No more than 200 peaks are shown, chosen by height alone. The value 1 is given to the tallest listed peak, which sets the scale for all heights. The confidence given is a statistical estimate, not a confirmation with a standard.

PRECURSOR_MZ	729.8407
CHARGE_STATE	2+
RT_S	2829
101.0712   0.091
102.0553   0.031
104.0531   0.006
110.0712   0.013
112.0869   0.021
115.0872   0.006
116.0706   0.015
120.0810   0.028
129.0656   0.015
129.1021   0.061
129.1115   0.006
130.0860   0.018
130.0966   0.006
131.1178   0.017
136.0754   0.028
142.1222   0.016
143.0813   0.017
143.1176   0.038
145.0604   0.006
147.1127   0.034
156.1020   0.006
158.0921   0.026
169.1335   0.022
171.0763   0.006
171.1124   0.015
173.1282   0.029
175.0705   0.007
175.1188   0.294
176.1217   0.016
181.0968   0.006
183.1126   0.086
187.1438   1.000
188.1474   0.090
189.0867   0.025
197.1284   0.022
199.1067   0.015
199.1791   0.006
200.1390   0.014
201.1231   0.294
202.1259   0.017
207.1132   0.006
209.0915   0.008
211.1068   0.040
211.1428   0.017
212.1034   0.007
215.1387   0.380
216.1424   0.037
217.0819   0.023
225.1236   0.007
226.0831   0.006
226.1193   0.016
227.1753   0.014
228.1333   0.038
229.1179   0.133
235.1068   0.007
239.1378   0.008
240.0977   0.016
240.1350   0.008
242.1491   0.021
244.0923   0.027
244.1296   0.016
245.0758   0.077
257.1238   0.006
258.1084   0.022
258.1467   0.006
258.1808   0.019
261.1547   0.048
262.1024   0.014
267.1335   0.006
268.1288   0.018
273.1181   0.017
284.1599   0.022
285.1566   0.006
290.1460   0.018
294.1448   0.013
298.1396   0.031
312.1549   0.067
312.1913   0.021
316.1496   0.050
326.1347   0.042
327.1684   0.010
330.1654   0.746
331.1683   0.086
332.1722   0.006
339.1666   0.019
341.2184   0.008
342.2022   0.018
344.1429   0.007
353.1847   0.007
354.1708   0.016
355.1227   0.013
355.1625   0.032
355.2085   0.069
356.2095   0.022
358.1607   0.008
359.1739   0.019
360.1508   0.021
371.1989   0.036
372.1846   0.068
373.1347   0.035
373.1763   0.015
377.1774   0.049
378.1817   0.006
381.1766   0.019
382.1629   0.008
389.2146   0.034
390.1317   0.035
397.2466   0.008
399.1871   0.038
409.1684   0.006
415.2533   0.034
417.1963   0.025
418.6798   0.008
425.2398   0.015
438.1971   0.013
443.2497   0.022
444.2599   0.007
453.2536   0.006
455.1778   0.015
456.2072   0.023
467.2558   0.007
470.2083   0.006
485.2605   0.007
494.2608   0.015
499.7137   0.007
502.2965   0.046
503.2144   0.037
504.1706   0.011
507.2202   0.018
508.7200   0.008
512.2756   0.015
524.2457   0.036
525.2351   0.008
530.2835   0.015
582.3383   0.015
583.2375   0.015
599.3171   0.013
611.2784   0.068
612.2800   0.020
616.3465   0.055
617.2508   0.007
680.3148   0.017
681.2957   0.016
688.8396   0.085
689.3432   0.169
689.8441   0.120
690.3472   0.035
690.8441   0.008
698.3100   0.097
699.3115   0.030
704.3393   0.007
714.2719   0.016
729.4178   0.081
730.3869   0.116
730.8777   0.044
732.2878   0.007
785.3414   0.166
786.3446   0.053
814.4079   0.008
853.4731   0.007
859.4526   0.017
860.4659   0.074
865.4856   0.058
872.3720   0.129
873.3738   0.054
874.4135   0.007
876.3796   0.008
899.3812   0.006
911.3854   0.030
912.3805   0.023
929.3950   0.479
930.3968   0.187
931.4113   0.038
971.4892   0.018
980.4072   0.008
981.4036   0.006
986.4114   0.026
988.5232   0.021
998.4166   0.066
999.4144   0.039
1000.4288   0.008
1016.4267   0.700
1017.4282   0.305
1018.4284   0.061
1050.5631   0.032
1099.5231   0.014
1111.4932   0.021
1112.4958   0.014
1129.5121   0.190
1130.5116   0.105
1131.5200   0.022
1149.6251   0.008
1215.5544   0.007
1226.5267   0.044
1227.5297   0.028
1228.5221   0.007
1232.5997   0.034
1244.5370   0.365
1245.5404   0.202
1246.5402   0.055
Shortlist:
1. TLDLSGSSSSFSDR: 0.99
PTMs: none; Chemical formula: C59H95N17O26
Ion assignments:
* 112.0869 = immonium R-NH3
* 120.0810 = immonium F
* 145.0604 = internal-SG
* 158.0921 = y1-NH3
* 173.1282 = internal-LS-CO
* 175.0705 = internal-SS
* 175.1188 = y1
* 176.1217 = y1 isotope
* 183.1126 = internal-LS-H2O
* 187.1438 = a2
* 188.1474 = a2 isotope
* 197.1284 = b2-H2O
* 201.1231 = internal-LS
* 202.1259 = internal-LS isotope
* 207.1132 = internal-SF-CO
* 215.1387 = b2
* 216.1424 = b2 isotope
* 229.1179 = internal-LD
* 235.1068 = internal-SF
* 240.1350 = internal-LSG-H2O
* 244.0923 = internal-SSS-H2O
* 258.1467 = internal-LSG
* 262.1024 = internal-SSS
* 273.1181 = y2-NH3
* 290.1460 = y2
* 298.1396 = internal-DLS-H2O
* 312.1549 = b3-H2O
* 316.1496 = internal-DLS
* 330.1654 = b3
* 331.1683 = b3 isotope
* 332.1722 = b3 2nd isotope
* 342.2022 = internal-LDL
* 360.1508 = y3-NH3
* 377.1774 = y3
* 378.1817 = y3 isotope
* 409.1684 = internal-SSSF
* 415.2533 = a4
* 425.2398 = b4-H2O
* 443.2497 = b4
* 499.7137 = y10-H2O^2+
* 507.2202 = y4-NH3
* 508.7200 = y10^2+
* 512.2756 = b5-H2O
* 524.2457 = y4
* 530.2835 = b5
* 611.2784 = y5
* 612.2800 = y5 isotope
* 698.3100 = y6
* 699.3115 = y6 isotope
* 785.3414 = y7
* 786.3446 = y7 isotope
* 872.3720 = y8
* 873.3738 = y8 isotope
* 911.3854 = y9-H2O
* 912.3805 = y9-H2O isotope
* 929.3950 = y9
* 930.3968 = y9 isotope
* 998.4166 = y10-H2O
* 999.4144 = y10-H2O isotope
* 1016.4267 = y10
* 1017.4282 = y10 isotope
* 1018.4284 = y10 2nd isotope
* 1111.4932 = y11-H2O
* 1112.4958 = y11-H2O isotope
* 1129.5121 = y11
* 1130.5116 = y11 isotope
* 1131.5200 = y11 2nd isotope
* 1226.5267 = y12-H2O
* 1227.5297 = y12-H2O isotope
* 1244.5370 = y12
* 1245.5404 = y12 isotope
* 1246.5402 = y12 2nd isotope

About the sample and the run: This sample is of Drosophila melanogaster origin. The proteins underwent trypsin digestion. Mass spectrometer: Q Exactive. Fragmentation method: HCD.